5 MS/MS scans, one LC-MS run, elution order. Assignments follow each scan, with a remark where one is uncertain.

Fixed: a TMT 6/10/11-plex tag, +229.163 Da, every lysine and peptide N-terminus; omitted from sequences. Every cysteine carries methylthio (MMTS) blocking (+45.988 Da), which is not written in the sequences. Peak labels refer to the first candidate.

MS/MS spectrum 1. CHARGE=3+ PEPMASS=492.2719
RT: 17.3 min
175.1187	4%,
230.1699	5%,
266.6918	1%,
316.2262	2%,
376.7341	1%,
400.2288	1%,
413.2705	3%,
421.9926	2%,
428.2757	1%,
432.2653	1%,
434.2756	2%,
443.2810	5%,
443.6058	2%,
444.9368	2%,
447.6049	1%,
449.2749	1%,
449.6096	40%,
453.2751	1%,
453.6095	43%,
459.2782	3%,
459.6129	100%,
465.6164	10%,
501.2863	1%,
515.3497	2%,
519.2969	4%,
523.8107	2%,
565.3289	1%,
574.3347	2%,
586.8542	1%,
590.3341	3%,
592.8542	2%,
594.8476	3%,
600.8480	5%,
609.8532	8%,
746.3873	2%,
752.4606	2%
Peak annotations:
175.1187 → y1
230.1699 → cleaved tag
266.6918 → y2(2+)
316.2262 → y3(2+)
432.2653 → b2
459.6129 → parent-H3PO4(3+)
501.2863 → b3-H2O
515.3497 → y2-NH3
519.2969 → b3
523.8107 → y8-H3PO4(2+)
590.3341 → b4
746.3873 → b6-H3PO4
Leading candidate: TTSAS(+79.97)SVKR
Certainty: weak
Also possible: TTSASS(+79.97)VKR - weak
The fragments leave the site open.

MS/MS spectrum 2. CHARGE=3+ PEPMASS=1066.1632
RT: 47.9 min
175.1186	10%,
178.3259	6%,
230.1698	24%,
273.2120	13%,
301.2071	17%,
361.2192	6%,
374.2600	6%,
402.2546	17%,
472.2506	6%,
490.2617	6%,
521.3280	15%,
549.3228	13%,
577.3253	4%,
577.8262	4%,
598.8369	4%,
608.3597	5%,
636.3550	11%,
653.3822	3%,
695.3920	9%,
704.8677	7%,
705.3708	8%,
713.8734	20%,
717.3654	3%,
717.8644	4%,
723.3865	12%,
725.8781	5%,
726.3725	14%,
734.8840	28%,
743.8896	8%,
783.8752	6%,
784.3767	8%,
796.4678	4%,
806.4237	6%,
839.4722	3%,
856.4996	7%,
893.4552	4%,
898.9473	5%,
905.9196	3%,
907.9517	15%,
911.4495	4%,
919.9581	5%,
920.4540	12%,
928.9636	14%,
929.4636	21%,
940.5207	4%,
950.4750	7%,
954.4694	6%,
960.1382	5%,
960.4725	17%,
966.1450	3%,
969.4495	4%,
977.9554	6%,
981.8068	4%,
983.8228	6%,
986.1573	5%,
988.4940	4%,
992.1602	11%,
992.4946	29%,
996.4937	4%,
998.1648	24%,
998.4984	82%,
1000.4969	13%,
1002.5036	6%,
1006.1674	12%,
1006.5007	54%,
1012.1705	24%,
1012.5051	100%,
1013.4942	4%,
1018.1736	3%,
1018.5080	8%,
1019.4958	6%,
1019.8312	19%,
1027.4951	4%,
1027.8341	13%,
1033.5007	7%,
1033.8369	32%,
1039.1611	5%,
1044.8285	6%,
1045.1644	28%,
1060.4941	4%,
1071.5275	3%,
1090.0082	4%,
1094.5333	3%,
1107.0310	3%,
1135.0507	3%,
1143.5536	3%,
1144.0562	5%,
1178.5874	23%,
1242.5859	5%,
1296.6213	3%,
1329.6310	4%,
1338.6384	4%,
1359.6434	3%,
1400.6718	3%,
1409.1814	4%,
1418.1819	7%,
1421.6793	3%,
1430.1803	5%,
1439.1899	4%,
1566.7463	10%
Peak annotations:
175.1186 → y1
230.1698 → cleaved tag
273.2120 → a1
301.2071 → b1
361.2192 → y3
374.2600 → a2
402.2546 → b2
472.2506 → y4-H2O
490.2617 → y4
521.3280 → a3
549.3228 → b3
608.3597 → a4
636.3550 → b4
695.3920 → a5
705.3708 → b5-H2O
723.3865 → b5
734.8840 → y14-H3PO4(2+)
783.8752 → y14(2+)
784.3767 → y14(2+) 13C
806.4237 → b6-CH4SO
839.4722 → y7-NH3
856.4996 → y7
893.4552 → b7-CH4SO
928.9636 → y18-H3PO4(2+)
929.4636 → y18-H3PO4(2+) 13C
950.4750 → b8-CH4SO
977.9554 → y18(2+)
1033.5007 → parent-H3PO4(3+)
1044.8285 → parent-CH4SO(3+)
1060.4941 → parent-NH3(3+)
1071.5275 → y21-H3PO4(2+)
1178.5874 → b10-CH4SO
1242.5859 → b10
1566.7463 → y14
Leading candidate: ATFSSM(+15.99)SGLDSVSDSGEGRGS(+79.97)PLREVSR
Certainty: moderate
Also possible: ATFSSM(+15.99)SGLDSVSDS(+79.97)GEGRGSPLREVSR - very weak
The fragments leave the site open.

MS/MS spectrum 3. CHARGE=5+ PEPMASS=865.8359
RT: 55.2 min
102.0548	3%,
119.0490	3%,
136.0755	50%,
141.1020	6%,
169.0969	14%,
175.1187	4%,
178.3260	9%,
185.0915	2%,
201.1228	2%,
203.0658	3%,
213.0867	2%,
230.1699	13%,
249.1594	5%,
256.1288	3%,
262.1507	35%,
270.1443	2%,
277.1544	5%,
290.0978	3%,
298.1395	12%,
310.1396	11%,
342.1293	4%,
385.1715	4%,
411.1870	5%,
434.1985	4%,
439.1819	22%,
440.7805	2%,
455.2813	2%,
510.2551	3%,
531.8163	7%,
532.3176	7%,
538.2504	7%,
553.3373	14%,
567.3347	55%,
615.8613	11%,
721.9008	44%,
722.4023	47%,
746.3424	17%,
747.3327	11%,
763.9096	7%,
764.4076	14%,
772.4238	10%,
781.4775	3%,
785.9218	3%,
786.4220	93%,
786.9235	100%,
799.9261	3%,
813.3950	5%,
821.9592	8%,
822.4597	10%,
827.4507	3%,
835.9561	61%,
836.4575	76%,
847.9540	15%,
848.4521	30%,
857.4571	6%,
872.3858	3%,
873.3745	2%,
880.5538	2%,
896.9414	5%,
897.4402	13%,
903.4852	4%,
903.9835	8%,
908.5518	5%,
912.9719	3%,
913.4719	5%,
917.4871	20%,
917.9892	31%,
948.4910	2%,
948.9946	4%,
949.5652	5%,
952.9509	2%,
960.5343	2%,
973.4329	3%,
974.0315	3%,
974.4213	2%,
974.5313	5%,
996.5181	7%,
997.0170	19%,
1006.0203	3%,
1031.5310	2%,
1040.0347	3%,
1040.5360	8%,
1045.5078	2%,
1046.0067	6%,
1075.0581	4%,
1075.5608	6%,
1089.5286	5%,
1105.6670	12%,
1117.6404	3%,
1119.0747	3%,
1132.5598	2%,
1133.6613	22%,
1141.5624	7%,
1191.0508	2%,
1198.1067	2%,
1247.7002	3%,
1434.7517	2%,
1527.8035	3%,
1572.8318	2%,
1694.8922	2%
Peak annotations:
102.0548 → imm. E
136.0755 → imm. Y
141.1020 → internal PA-CO
169.0969 → internal PA
175.1187 → y1
185.0915 → internal PS
201.1228 → internal SL
203.0658 → internal SD
213.0867 → internal PD
230.1699 → cleaved tag
249.1594 → internal YL-CO
256.1288 → internal SPA
262.1507 → y2
277.1544 → internal YL
290.0978 → internal SDS
298.1395 → internal PAE
310.1396 → internal PPD
342.1293 → internal PDE
385.1715 → internal SPAE
434.1985 → y4
439.1819 → internal PPDE
455.2813 → b3
531.8163 → b9(2+)
532.3176 → b9(2+) 13C
538.2504 → internal PPDEV
567.3347 → b10(2+)
615.8613 → b11(2+)
721.9008 → b13(2+)
722.4023 → b13(2+) 13C
746.3424 → y7
763.9096 → y13-H3PO4(2+)
786.4220 → b14(2+)
786.9235 → b14(2+) 13C
827.4507 → b15-NH3(2+)
835.9561 → b15(2+)
836.4575 → b15(2+) 13C
847.9540 → y15-H3PO4(2+)
872.3858 → y9-H3PO4
880.5538 → a7
896.9414 → y15(2+)
908.5518 → b7
917.4871 → b16(2+)
917.9892 → b16(2+) 13C
952.9509 → y16-NH3(2+)
973.4329 → y10-H3PO4
974.0315 → b17(2+)
974.5313 → b17(2+) 13C
996.5181 → y18-H3PO4(2+)
1040.0347 → y19-H3PO4(2+)
1045.5078 → y18(2+)
1075.0581 → b19(2+)
1075.5608 → b19(2+) 13C
1105.6670 → a10
1133.6613 → b10
1694.8922 → y15-H3PO4
Leading candidate: GPARPSLPGAPPDEVYLSDSPAEPAPVKTGS(+79.97)PSQGDSR
Certainty: strong
Also possible: GPARPSLPGAPPDEVYLSDSPAEPAPVKT(+79.97)GSPSQGDSR - very weak
The fragments leave the site open.
Stretches of unproven order: G1-A3, R4-L7, P8-G9, P12-D13, S18-D19, P21-E23, P24-S31, P32-Q34, G35-D36

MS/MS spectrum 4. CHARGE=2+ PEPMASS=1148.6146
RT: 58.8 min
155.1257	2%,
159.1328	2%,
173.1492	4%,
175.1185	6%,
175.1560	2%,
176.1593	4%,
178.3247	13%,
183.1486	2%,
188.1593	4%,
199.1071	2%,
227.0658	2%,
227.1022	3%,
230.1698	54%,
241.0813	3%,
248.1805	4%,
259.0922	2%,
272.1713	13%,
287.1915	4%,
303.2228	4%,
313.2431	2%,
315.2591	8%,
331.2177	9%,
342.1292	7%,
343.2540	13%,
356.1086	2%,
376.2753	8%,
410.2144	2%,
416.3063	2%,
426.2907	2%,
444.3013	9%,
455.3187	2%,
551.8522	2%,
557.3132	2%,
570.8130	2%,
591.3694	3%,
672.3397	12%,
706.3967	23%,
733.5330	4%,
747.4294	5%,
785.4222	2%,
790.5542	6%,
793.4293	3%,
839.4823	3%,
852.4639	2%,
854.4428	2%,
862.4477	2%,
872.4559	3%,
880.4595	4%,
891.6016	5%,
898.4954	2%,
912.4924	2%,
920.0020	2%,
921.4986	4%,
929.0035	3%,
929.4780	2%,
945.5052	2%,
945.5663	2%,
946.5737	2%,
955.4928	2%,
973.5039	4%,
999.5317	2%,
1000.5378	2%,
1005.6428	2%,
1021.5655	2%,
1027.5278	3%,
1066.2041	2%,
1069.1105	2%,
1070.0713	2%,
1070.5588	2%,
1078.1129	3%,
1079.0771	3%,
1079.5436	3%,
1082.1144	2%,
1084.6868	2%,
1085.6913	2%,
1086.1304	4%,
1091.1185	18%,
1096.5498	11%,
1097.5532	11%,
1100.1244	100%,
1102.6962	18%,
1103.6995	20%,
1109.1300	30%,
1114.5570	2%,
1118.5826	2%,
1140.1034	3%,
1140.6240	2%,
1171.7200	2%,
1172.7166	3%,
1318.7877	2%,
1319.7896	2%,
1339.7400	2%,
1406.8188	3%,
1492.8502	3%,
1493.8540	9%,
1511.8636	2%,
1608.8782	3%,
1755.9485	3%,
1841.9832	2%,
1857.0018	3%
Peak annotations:
230.1698 → cleaved tag
315.2591 → a1
343.2540 → b1
376.2753 → y1
416.3063 → a2
426.2907 → b2-H2O
444.3013 → b2
591.3694 → b3
706.3967 → b4
733.5330 → y2
790.5542 → y3
793.4293 → b5
852.4639 → a6
862.4477 → b6-H2O
880.4595 → b6
891.6016 → y4
999.5317 → a7
1000.5378 → a7 13C
1005.6428 → y5
1027.5278 → b7
1084.6868 → y6-H2O
1085.6913 → y6-H2O 13C
1096.5498 → b8-H3PO4
1097.5532 → b8-H3PO4 13C
1102.6962 → y6
1103.6995 → y6 13C
1140.1034 → parent-NH3(2+)
1171.7200 → y7-H3PO4
1172.7166 → y7-H3PO4 13C
1318.7877 → y8-H3PO4
1319.7896 → y8-H3PO4 13C
1492.8502 → y10-H3PO4
Leading candidate: LTFDSSFS(+79.97)PNTGKK
Certainty: very strong
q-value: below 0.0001
Stretches of unproven order: none

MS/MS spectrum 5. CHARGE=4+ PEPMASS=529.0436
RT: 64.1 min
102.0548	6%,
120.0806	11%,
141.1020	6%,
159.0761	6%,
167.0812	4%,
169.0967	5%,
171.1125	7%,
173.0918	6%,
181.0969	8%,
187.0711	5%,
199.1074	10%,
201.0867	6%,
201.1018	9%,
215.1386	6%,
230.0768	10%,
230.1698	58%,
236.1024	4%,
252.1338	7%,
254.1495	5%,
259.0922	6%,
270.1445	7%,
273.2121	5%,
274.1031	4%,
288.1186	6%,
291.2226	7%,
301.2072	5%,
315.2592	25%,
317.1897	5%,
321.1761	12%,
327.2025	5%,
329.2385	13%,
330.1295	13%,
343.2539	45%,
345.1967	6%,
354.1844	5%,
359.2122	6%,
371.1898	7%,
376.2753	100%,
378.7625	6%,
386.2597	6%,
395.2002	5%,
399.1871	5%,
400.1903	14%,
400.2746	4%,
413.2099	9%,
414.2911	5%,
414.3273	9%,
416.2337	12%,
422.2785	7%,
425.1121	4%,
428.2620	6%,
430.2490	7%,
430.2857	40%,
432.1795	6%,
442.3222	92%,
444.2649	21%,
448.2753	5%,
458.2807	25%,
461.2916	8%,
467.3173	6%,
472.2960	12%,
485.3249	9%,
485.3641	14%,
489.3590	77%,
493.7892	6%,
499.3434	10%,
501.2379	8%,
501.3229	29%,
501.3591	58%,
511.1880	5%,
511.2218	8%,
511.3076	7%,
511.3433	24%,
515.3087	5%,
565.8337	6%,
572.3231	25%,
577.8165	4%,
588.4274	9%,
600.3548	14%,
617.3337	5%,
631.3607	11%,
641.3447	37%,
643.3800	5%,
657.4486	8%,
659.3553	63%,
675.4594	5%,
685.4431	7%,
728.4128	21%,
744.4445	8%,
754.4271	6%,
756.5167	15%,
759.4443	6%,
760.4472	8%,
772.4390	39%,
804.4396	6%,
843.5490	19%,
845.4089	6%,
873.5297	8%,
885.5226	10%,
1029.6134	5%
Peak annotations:
102.0548 → imm. E
230.1698 → cleaved tag
274.1031 → internal GES
288.1186 → internal TGE
329.2385 → b1
376.2753 → y1
378.7625 → y5-H3PO4(2+)
422.2785 → y6-H3PO4(2+)
444.2649 → b2
489.3590 → y2
515.3087 → y8-H3PO4(2+)
565.8337 → y9-H3PO4(2+)
572.3231 → b3
588.4274 → y3
631.3607 → a4
641.3447 → b4-H2O
657.4486 → y4-H3PO4
659.3553 → b4
744.4445 → a5
754.4271 → b5-H2O
756.5167 → y5-H3PO4
772.4390 → b5
843.5490 → y6-H3PO4
885.5226 → b6
1029.6134 → y8-H3PO4
Leading candidate: VDQSILTGESVS(+79.97)VIK
Certainty: strong
Also possible: VDQSILTGES(+79.97)VSVIK - very weak
The fragments leave the site open.
Stretches of unproven order: T7-S12

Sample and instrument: Species sampled: Mus musculus. Sample conditions: strain: C57BL/6J; material: quadriceps muscle; extract: TiO2 phosphopeptide enrichment (acetyl-lysine flow-through); sex: female; mixed groups: young, aged, aged + Corylin, pooled reference. Digestion enzyme: trypsin. The instrument used was Orbitrap Fusion Lumos.